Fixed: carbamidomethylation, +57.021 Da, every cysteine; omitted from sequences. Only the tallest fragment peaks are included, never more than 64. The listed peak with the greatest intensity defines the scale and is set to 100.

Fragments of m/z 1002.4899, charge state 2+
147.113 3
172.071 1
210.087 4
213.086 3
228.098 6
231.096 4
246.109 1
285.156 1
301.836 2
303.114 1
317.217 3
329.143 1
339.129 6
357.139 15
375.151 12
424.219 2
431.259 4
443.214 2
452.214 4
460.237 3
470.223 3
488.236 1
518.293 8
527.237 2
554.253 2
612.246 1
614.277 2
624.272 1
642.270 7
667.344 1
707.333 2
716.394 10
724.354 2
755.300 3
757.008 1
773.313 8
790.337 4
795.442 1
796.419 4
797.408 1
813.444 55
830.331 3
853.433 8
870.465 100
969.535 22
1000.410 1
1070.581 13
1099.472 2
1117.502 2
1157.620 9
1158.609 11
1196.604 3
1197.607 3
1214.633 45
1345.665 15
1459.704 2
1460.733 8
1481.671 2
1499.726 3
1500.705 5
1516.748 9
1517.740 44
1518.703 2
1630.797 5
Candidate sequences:
* GSTEIGNMGSTVGPPTSNGIK [99%]
Modifications: none
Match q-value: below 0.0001
From protein: cutinase (SMACR_04107, A0A8S8ZK85)
Peak identities: [(147.11, "y1"), (172.07, "GN internal"), (213.09, "TE-18 internal"), (228.10, "b3-18"), (231.10, "TE internal"), (246.11, "b3"), (285.16, "IGN internal"), (303.11, "GNM internal"), (317.22, "y3"), (357.14, "b4-18"), (375.15, "b4"), (431.26, "y4"), (460.24, "a5"), (470.22, "b5-18"), (488.24, "b5"), (518.29, "y5"), (527.24, "b6-18"), (554.25, "PPTSNG internal"), (642.27, "b7-17"), (716.39, "y7"), (773.31, "b8-17"), (790.34, "b8"), (795.44, "y8-18"), (796.42, "y8-17"), (813.44, "y8"), (830.33, "b9-17"), (853.43, "y9-17"), (870.47, "y9"), (969.54, "y10"), (1070.58, "y11"), (1157.62, "y12"), (1197.61, "y13-17"), (1214.63, "y13"), (1345.67, "y14"), (1459.70, "y15"), (1499.73, "y16-17"), (1516.75, "y16")]

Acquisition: Organism of origin: Sordaria macrospora. Experimental condition: strain: R19027 (wild type); genotype: wild type; genome: PRJNA391581; material: mycelium; time: 7 days; medium: BMM liquid medium; method: trypsin digestion, pH 8. Peptides were generated by digestion with trypsin.